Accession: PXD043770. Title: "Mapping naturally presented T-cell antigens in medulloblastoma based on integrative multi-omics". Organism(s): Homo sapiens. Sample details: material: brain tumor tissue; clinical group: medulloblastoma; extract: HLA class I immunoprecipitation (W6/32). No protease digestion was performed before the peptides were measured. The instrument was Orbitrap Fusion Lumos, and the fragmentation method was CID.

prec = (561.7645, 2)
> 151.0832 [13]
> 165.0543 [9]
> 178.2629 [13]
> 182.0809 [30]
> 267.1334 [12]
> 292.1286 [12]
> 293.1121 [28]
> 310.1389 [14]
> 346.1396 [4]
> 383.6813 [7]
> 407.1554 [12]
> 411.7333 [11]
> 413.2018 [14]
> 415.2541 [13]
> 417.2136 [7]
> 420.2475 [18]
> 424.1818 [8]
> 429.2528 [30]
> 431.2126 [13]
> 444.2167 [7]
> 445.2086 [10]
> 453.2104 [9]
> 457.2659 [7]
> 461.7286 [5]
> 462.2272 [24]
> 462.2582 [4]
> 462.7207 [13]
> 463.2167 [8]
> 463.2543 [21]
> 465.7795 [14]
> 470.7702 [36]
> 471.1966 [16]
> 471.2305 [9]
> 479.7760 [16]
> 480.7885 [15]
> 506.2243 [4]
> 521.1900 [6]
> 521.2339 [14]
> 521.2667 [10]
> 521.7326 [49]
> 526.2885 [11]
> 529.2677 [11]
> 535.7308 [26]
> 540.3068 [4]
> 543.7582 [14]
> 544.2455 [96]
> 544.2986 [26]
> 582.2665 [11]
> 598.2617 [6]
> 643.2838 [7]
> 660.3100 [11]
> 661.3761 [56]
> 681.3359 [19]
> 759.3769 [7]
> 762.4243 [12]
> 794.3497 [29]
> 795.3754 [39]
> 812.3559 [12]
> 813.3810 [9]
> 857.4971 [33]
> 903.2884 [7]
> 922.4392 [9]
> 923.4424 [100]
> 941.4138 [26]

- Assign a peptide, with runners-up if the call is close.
  EAYVHVNQY (confidence 0.99)

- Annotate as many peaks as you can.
  - b8-H2O, 923.4424
- b7-H2O, 795.3754
- y1, 182.0809
- y2-NH3, 293.1121
- b6-H2O, 681.3359
- y2, 310.1389
- y3-NH3, 407.1554
- y2-H2O, 292.1286
- y5, 660.3100
- b5-H2O, 582.2665
- b4-H2O, 445.2086
- b7, 813.3810
- b8^2+, 471.2305
- y7, 922.4392
- y7-NH3^2+, 453.2104
- y3, 424.1818
- b4, 463.2167
- y5-NH3, 643.2838
- y6, 759.3769
- y7^2+, 461.7286
- y4-NH3, 506.2243
- b3-H2O, 346.1396